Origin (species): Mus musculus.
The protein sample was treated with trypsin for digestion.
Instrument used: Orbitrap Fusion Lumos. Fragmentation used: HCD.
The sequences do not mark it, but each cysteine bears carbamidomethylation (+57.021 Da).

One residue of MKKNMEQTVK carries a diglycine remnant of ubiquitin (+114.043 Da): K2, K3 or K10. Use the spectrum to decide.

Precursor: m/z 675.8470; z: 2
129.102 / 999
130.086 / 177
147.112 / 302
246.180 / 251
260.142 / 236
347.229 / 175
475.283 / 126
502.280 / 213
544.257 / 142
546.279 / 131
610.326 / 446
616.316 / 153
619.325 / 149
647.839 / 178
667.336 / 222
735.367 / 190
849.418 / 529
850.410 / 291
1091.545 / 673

The site that agrees with b_2 at 260.142, y_8++ at 546.279 and y_8 at 1091.545 is K3 and not K2. Take y_1 at 147.112, y_2 at 246.180 and y_6 at 735.367: this evidence fits K3 and not K10. Localized to K3: MKK(gg)NMEQTVK.

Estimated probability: 0.99
Matched peaks: 147.112 (y_1), 246.180 (y_2), 347.229 (y_3), 475.283 (y_4), 735.367 (y_6), 849.418 (y_7), 1091.545 (y_8), 546.279 (y_8++), 610.326 (y_9++), 260.142 (b_2), 502.280 (b_3), 616.316 (b_4), 129.102 (y_1-H2O), 130.086 (y_1-NH3), 544.257 (b_8-H2O++), 667.336 (precursor-NH3++)